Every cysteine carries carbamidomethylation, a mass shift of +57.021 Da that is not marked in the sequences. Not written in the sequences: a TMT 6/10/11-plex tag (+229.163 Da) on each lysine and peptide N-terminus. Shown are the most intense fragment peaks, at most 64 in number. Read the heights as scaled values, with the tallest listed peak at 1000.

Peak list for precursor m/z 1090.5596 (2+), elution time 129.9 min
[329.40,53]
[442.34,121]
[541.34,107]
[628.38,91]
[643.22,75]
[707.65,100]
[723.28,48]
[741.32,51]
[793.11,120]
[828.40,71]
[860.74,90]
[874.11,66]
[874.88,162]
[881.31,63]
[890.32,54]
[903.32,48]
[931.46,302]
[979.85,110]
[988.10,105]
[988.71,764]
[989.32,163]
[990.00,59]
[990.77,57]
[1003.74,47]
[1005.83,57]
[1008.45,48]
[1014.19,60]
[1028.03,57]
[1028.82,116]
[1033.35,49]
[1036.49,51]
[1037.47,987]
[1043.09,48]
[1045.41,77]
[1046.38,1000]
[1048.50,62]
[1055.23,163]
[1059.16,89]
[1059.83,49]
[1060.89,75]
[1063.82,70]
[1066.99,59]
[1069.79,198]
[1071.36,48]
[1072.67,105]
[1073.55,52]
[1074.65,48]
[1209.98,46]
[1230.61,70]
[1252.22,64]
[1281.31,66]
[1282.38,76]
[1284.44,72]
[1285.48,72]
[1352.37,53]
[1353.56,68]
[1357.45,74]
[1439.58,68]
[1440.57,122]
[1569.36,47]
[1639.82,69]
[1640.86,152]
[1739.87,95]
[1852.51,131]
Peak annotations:
m/z 1281.31: y(12)
m/z 1352.37: y(13) +A
m/z 1439.58: y(14) +S
m/z 1639.82: y(16) +SL
m/z 329.40: b(1) +V
m/z 442.34: b(2) +L
m/z 541.34: b(3) +V
m/z 628.38: b(4) +S
m/z 741.32: b(5) +L
m/z 828.40: b(6) +S
m/z 707.65: b(12)^2
m/z 793.11: b(14)^2 +GN
m/z 874.88: b(15)^2 +Y
m/z 931.46: b(16)^2 +L
m/z 988.71: b(17)^2 +D
m/z 1046.38: b(18)^2 +D
m/z 723.28: b(5)-H2O
Proposed sequence: VLVSLSAGGRDEGNYLDDA (0.99)
PTMs: only the fixed ones
Calculated mass: 2179.0960 Da
Error: +4.0 ppm
Bond coverage: 13 of 18
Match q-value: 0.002
Source protein: Annexin A4 (ANXA4, P09525)
Position in protein: 151-169
Neutral mass: 2179.105 Da
Termini: one end was not made by the enzyme

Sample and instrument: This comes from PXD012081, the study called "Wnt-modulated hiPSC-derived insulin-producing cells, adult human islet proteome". Sample source (organism): Homo sapiens. The study tests whether modulating Wnt signalling (WNT3A, WNT4, WNT5A, WNT5B, WNT5A plus WNT5B, or the tankyrase inhibitor G007-LK) helps hiPSC-derived stage 7 insulin-producing cells mature toward adult human islets. Cells from three hiPSC lines at stages S6, S7 day 7, S7 day 14 and Wnt-modulated S7 cells, together with pooled adult human islets, were compared by TMT 11-plex global proteomics. Each LC-MS run is one basic-pH fraction of a multiplexed pool, so each run holds all conditions. Conditions of this sample: run type: fraction series; material: hiPSC-derived pancreatic endocrine cells and adult pancreatic islets (mixed in TMT pool); extract: basic pH reversed-phase peptide fraction. Digestion: trypsin. Instrument: Orbitrap Fusion, CID. Fragment tolerance: 0.5 m/z.